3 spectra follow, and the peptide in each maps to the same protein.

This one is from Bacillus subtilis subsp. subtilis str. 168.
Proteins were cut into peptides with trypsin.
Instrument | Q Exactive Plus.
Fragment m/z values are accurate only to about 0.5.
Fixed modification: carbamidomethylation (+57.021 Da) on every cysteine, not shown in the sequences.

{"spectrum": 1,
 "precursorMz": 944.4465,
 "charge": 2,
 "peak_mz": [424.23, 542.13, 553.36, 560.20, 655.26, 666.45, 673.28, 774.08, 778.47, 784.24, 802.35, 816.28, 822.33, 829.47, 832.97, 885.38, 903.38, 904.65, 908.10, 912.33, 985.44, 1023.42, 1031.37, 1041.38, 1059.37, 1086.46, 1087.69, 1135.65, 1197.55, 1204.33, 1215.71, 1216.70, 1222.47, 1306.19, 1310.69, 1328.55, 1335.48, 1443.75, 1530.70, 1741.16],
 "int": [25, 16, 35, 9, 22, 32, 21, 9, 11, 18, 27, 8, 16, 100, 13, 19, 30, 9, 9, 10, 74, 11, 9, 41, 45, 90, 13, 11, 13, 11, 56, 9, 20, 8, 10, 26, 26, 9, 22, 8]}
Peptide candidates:
1. EDISDLETGVYIEGGYK [high, 99%]
What each peak is: 424.23 = y4 | 553.36 = y5 | 666.45 = y6 | 829.47 = y7 | 985.44 = y9 | 1086.46 = y10 | 1215.71 = y11 | 1328.55 = y12 | 1443.75 = y13 | 1530.70 = y14 | 822.33 = y15²⁺ | 560.20 = b5 | 673.28 = b6 | 802.35 = b7 | 903.38 = b8 | 1059.37 = b10 | 1222.47 = b11 | 1335.48 = b12 | 1197.55 = y11-H2O | 1310.69 = y12-H2O | 542.13 = b5-H2O | 655.26 = b6-H2O | 784.24 = b7-H2O | 885.38 = b8-H2O | 1041.38 = b10-H2O | 1204.33 = b11-H2O | 1031.37 = a10 | 1216.70 = y11 13C

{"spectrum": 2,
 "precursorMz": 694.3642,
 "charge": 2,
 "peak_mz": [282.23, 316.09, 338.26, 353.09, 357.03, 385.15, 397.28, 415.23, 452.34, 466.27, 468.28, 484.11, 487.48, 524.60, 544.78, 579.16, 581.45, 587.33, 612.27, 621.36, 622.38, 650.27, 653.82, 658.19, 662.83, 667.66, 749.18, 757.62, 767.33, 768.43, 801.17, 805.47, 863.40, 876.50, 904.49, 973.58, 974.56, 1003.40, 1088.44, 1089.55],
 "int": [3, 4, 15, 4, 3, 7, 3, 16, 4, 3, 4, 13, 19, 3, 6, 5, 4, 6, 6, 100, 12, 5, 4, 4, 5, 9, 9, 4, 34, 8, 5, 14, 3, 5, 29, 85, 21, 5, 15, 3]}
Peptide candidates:
1. VSLDPALAPGEYR [high, 99%]
What each peak is: 338.26 = y2 | 621.36 = y5 | 805.47 = y7 | 876.50 = y8 | 973.58 = y9 | 487.48 = y9²⁺ | 1088.44 = y10 | 544.78 = y10²⁺ | 415.23 = b4 | 767.33 = b8 | 282.23 = b3-H2O | 397.28 = b4-H2O | 904.49 = b10-NH3 | 622.38 = y5 13C | 768.43 = b8 13C | 974.56 = y9 13C | 1089.55 = y10 13C

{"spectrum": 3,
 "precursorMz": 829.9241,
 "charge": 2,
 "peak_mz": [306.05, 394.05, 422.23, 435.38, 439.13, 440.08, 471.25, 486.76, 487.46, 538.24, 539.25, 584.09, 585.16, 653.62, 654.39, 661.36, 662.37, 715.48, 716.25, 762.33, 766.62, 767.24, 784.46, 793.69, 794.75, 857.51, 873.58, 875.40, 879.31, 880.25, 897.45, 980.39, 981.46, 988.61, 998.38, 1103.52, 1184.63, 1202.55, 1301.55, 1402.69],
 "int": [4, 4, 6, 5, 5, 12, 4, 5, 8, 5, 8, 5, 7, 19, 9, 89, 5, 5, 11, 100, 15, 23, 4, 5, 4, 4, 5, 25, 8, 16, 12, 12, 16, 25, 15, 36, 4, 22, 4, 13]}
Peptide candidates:
1. QQTVVDLLTPEEMR [high, 99%]
What each peak is: 306.05 = y2 | 661.36 = y5 | 762.33 = y6 | 875.40 = y7 | 988.61 = y8 | 1103.52 = y9 | 1202.55 = y10 | 1301.55 = y11 | 1402.69 = y12 | 784.46 = b7 | 897.45 = b8 | 857.51 = y7-H2O | 1184.63 = y10-H2O | 439.13 = b4-H2O | 440.08 = b4-NH3 | 538.24 = b5-H2O | 539.25 = b5-NH3 | 767.24 = b7-NH3 | 980.39 = b9-H2O | 981.46 = b9-NH3 | 662.37 = y5 13C

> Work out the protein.
Uncharacterized RNA pseudouridine synthase YtzG (ytzG, O32068).

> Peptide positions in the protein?
QQTVVDLLTPEEMR (80-93), EDISDLETGVYIEGGYK (144-160), VSLDPALAPGEYR (212-224).

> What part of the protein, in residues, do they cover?
Covered residues: 44/239 (18%).